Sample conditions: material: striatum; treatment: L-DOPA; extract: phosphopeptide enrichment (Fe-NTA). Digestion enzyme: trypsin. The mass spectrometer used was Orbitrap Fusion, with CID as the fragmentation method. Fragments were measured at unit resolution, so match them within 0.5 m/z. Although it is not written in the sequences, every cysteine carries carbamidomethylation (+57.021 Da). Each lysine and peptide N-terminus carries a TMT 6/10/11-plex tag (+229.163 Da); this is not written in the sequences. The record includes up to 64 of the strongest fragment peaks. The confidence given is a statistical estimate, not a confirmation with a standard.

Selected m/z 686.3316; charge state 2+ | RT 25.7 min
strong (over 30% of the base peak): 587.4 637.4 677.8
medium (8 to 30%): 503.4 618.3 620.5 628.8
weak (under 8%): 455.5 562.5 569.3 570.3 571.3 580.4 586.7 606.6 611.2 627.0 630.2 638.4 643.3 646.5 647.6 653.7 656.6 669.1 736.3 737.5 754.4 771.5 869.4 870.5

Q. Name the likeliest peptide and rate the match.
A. {"GTDDS[+79.9663]PKN": 0.99}

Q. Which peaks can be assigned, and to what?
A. {"p-H3PO4²⁺": 637.4, "y(3)": 587.4, "b(4)": 618.3, "b(3)": 503.4, "b(7)²⁺": 620.5, "y(4)": 754.4, "y(3)-NH3": 570.3, "y(5)-H3PO4": 771.5, "y(5)": 869.4, "y(4)-H2O": 736.3, "y(4)-H2O 13C": 737.5, "y(5) 13C": 870.5}

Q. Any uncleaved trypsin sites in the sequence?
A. 1 missed: after K7.